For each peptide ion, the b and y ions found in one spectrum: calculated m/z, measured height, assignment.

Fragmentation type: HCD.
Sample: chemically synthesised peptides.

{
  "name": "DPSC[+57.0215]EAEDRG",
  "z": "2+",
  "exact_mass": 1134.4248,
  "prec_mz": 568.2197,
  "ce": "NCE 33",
  "ms2": [[923.352, 999, "y8"], [547.247, 969, "y5"], [676.290, 949, "y6"], [836.320, 929, "y7"], [510.706, 859, "y9++"], [213.087, 460, "b2"], [300.119, 370, "b3"], [476.210, 350, "y4"], [347.167, 330, "y3"], [232.140, 210, "y2"], [418.664, 140, "y7++"], [462.180, 100, "y8++"], [589.192, 90, "b5"], [460.150, 80, "b4"], [660.229, 60, "b6"], [530.704, 40, "b9++"], [789.272, 30, "b7"], [1020.405, 20, "y9"]]
}

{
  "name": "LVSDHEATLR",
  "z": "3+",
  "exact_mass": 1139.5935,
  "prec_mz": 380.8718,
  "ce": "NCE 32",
  "ms2": [[589.330, 999, "y5"], [363.698, 859, "y6++"], [460.288, 769, "y4"], [464.728, 519, "y8++"], [175.119, 340, "y1"], [726.389, 220, "y6"], [421.212, 200, "y7++"], [389.251, 150, "y3"], [514.262, 150, "y9++"], [928.448, 70, "y8"], [213.160, 60, "b2"], [288.203, 60, "y2"], [841.416, 60, "y7"], [552.278, 10, "b5"]]
}

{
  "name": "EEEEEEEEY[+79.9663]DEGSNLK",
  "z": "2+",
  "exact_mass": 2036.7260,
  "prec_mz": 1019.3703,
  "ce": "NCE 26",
  "ms2": [[1005.392, 999, "y8"], [259.092, 739, "b2"], [1134.435, 659, "y9"], [1263.478, 599, "y10"], [388.135, 539, "b3"], [1392.520, 330, "y11"], [762.363, 320, "y7"], [890.328, 300, "y14++"], [518.293, 260, "y5"], [517.178, 240, "b4"], [646.220, 230, "b5"], [775.263, 200, "b6"], [904.305, 170, "b7"]]
}

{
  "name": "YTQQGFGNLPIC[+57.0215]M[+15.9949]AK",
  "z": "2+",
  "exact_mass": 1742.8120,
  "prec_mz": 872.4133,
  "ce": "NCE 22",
  "ms2": [[735.353, 999, "y6"], [1019.501, 500, "y9"], [740.358, 460, "y13++"], [1009.474, 370, "b9"], [1223.591, 290, "y11"], [525.216, 200, "y4"], [848.437, 190, "y7"], [521.235, 180, "b4"], [725.325, 180, "b6"], [676.328, 170, "y12++"], [1166.570, 170, "y10"], [962.480, 110, "y8"], [1351.650, 110, "y12"], [393.177, 100, "b3"], [578.257, 100, "b5"], [365.185, 50, "y3"], [1219.611, 50, "b11"], [896.390, 40, "b8"], [147.113, 30, "y1"], [1379.641, 30, "b12"]]
}

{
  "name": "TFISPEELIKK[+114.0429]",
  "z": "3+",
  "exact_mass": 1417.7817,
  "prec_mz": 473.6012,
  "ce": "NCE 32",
  "ms2": [[485.782, 999, "y7++"], [249.123, 729, "b2"], [389.251, 430, "y2"], [744.461, 340, "y5"], [261.156, 310, "y1"], [502.335, 290, "y3"], [873.504, 250, "y6"], [615.419, 220, "y4"], [970.557, 210, "y7"], [529.298, 200, "y8++"], [1057.589, 70, "y8"], [362.207, 50, "b3"], [449.239, 40, "b4"], [546.292, 30, "b5"], [675.335, 30, "b6"]]
}

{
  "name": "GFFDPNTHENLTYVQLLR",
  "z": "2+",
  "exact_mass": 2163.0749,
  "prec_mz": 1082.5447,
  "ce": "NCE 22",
  "ms2": [[849.452, 999, "y14++"], [906.966, 100, "y15++"], [175.119, 70, "y1"], [980.500, 70, "y16++"], [1248.695, 70, "y10"], [1385.754, 70, "y11"], [529.346, 60, "y4"], [892.525, 60, "y7"], [1119.652, 60, "y9"], [916.395, 50, "b8"], [1045.437, 50, "b9"], [628.414, 40, "y5"], [1272.564, 40, "b11"], [288.203, 30, "y2"], [401.287, 30, "y3"], [779.336, 30, "b7"], [791.477, 30, "y6"], [1005.609, 30, "y8"], [1054.034, 30, "y17++"], [1536.675, 30, "b13"], [467.193, 20, "b4"], [1373.612, 20, "b12"], [1697.897, 20, "y14"], [1989.970, 20, "b17"], [205.097, 10, "b2"], [678.288, 10, "b6"], [1159.480, 10, "b10"]]
}

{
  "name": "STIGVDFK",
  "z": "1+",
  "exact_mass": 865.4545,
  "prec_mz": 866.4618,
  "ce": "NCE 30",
  "ms2": [[294.181, 999, "y2"], [409.208, 849, "y3"], [565.298, 729, "y5"], [359.193, 519, "b4"], [678.382, 270, "y6"], [573.288, 200, "b6"], [508.277, 170, "y4"], [189.087, 150, "b2"], [147.113, 130, "y1"], [458.261, 130, "b5"]]
}

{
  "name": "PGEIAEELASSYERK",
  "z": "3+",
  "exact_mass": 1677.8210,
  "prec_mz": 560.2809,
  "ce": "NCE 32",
  "ms2": [[769.384, 999, "y6"], [840.421, 849, "y7"], [726.330, 719, "b7"], [682.352, 380, "y5"], [284.124, 320, "b3"], [791.391, 290, "y14++"], [597.288, 270, "b6"], [397.208, 240, "b4"], [595.320, 220, "y4"], [385.196, 200, "y6++"], [468.245, 200, "b5"], [839.415, 180, "b8"], [641.817, 170, "y11++"], [953.505, 170, "y8"], [420.714, 160, "y7++"], [698.359, 150, "y12++"], [155.081, 140, "b2"], [303.214, 100, "y2"], [1082.548, 100, "y9"], [341.680, 90, "y5++"], [432.257, 80, "y3"], [477.256, 70, "y8++"], [606.299, 70, "y10++"], [1211.590, 70, "y10"], [1282.627, 70, "y11"], [541.777, 60, "y9++"], [762.881, 60, "y13++"], [298.164, 40, "y4++"], [910.452, 30, "b9"], [147.113, 20, "y1"]]
}

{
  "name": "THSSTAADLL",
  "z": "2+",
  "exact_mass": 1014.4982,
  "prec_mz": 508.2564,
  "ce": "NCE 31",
  "ms2": [[771.327, 999, "b8"], [585.263, 240, "b6"], [132.102, 210, "y1"], [239.114, 190, "b2"], [656.300, 140, "b7"], [245.186, 100, "y2"], [884.411, 90, "b9"], [326.146, 80, "b3"], [514.226, 70, "b5"], [413.178, 30, "b4"], [328.654, 20, "b7++"], [386.167, 20, "b8++"]]
}

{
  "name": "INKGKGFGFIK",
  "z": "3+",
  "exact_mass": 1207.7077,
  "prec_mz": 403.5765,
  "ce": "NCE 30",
  "ms2": [[548.319, 999, "y10++"], [853.493, 739, "y8"], [147.113, 709, "y1"], [491.298, 579, "y9++"], [668.377, 470, "y6"], [260.197, 280, "y2"], [464.287, 260, "y4"], [949.525, 190, "b9"], [796.472, 180, "y7"], [427.250, 160, "y8++"], [611.355, 100, "y5"], [228.134, 90, "b2"], [475.266, 90, "b9++"], [531.808, 90, "b10++"], [413.251, 70, "b4"], [407.265, 50, "y3"]]
}

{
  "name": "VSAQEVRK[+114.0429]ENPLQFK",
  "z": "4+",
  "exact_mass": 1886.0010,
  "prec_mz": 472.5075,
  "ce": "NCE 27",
  "ms2": [[751.410, 999, "y11++"], [632.377, 789, "y5"], [815.439, 719, "y12++"], [316.692, 709, "y5++"], [596.651, 519, "y14+++"], [567.641, 330, "y13+++"], [686.888, 280, "y10++"], [187.108, 240, "b2"], [422.240, 220, "y3"], [543.962, 190, "y12+++"], [637.354, 190, "y9++"], [294.181, 180, "y2"], [746.420, 150, "y6"], [535.324, 110, "y4"], [559.304, 90, "y8++"], [147.113, 80, "y1"], [571.302, 80, "b9++"], [628.323, 50, "b10++"], [850.958, 50, "y13++"], [515.246, 40, "b5"], [373.713, 30, "y6++"], [386.203, 30, "b4"]]
}

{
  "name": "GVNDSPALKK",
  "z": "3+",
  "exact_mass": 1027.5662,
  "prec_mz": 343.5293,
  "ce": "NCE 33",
  "ms2": [[556.382, 999, "y5"], [275.208, 749, "y2"], [157.097, 519, "b2"], [459.329, 470, "y4"], [643.414, 460, "y6"], [147.113, 450, "y1"], [278.694, 410, "y5++"], [388.292, 380, "y3"], [758.441, 200, "y7"], [322.211, 130, "y6++"], [379.724, 30, "y7++"], [436.745, 30, "y8++"], [386.167, 20, "b4"]]
}